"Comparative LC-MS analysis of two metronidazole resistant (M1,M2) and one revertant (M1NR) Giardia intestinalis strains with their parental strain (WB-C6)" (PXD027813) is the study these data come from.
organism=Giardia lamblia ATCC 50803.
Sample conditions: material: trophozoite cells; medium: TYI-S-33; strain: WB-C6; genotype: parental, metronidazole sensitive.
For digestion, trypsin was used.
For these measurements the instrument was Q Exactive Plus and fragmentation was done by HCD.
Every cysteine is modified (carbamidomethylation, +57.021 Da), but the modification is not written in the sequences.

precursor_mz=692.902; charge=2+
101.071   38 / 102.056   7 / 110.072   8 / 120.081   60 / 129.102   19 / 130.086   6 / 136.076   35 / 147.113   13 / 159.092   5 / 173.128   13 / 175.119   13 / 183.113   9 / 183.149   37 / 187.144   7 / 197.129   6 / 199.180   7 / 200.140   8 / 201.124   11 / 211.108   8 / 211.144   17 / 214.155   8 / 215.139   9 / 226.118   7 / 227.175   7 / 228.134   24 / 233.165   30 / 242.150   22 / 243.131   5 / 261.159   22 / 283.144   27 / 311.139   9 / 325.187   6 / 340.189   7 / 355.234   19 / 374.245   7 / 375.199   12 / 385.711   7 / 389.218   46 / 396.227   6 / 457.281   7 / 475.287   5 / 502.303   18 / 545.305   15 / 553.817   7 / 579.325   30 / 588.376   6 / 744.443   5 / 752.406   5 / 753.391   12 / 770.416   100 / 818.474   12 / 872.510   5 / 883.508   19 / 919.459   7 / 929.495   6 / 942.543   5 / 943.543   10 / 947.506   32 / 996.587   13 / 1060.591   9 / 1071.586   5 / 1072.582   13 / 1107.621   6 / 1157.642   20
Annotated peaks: 147.113 is y1 +K, 375.199 is y3 +NN, 545.305 is y5 +GI, 770.416 is y7 +PQ, 385.711 is y7^2, 883.508 is y8 +L, 996.587 is y9 +L, 261.159 is b2 +FL, 389.218 is b3 +Q, 502.303 is b4 +L, 129.102 is y1-H2O, 130.086 is y1-NH3, 753.391 is y7-NH3, 1107.621 is b10-NH3, 233.165 is a2, 355.234 is internal LQL, 396.227 is internal LPQG, 101.071 is immonium Q, 120.081 is immonium F
Best hit: FLQLLPQGINNK
Match confidence: secure, 99%
Modified residues: none; Elemental formula: C64H105N17O17; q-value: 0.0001; From protein: Uncharacterized protein (GL50803_0012218, D3KHQ9); Observed mass: 1383.789 Da; Residues the ladder does not order: F1-L2, P6-Q7, G8-I9
Probable co-eluting peptide: INPIETEINTLK/2 at m/z 692.89, with 228.134 is b2, 325.187 is b3, 475.287 is y4, 588.376 is y5, 947.506 is y8, 1060.591 is y9, 1157.642 is y10